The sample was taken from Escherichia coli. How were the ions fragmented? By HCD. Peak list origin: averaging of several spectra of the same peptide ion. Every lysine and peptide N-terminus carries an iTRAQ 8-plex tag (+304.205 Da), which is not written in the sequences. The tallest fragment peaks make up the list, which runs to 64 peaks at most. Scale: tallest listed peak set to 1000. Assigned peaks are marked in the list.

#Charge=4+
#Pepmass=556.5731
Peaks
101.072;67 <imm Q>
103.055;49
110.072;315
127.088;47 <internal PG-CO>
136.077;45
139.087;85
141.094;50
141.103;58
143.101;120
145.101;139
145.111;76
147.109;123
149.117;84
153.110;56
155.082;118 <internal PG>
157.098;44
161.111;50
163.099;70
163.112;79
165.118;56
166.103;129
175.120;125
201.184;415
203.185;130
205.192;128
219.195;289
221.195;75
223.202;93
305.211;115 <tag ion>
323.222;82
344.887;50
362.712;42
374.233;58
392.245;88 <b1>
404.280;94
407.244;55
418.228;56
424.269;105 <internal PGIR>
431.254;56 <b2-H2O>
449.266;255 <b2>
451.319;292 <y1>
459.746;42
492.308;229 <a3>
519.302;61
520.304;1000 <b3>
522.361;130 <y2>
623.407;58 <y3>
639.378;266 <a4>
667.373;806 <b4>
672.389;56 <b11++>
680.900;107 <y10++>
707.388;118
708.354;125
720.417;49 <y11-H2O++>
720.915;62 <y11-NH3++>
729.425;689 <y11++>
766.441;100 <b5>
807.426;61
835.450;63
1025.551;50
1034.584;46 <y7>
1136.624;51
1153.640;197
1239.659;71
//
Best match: SGAFVPGIRPGEQTAK 0.99
PTMs: only the fixed ones
Molecular formula: C85[13C]14H163N27[15N]2O28
Theoretical neutral mass: 2222.2633 Da
Matched intensity: 53%
From protein: Protein translocase subunit SecY (secY, P0AGA2)
Taxon: Escherichia coli
Residues whose order the peaks leave open: G7-R9, P10-G11, E12-Q13